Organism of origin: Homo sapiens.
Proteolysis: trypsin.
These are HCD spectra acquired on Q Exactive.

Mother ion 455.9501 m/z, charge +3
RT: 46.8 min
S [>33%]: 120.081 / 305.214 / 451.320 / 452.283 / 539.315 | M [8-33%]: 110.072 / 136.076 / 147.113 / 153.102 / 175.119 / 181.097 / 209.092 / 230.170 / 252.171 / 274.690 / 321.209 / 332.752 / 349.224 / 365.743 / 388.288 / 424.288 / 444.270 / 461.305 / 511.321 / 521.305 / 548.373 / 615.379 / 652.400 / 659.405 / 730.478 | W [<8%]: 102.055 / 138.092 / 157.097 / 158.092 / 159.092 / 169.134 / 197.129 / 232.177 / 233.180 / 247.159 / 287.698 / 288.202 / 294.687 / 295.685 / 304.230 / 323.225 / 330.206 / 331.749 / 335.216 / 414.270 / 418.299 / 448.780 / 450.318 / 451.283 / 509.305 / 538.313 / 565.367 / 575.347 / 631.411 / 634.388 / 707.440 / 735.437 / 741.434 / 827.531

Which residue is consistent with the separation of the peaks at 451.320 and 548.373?
Observed 97.053, residue mass 97.053, matched to proline (P).

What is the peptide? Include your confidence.
(tmtpro)-FSPVT(-h2o)PK(tmtpro)
How sure: probable, 90%
Runners-up: -

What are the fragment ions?
451.320 is y1, 548.373 is y2, 274.690 is y2^2+, 631.411 is y3, 730.478 is y4, 365.743 is y4^2+, 827.531 is y5, 414.270 is y5^2+, 452.283 is b1, 539.315 is b2, 735.437 is b4, 448.780 is y6-H2O^2+, 521.305 is b2-H2O, 424.288 is a1, 511.321 is a2, 707.440 is a4, 153.102 is internal T(-h2o)P-CO, 169.134 is internal PV-CO, 181.097 is internal T(-h2o)P, 197.129 is internal PV, 120.081 is imm F, 305.214 is cleaved tag

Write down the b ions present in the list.
b1, b2 and b4.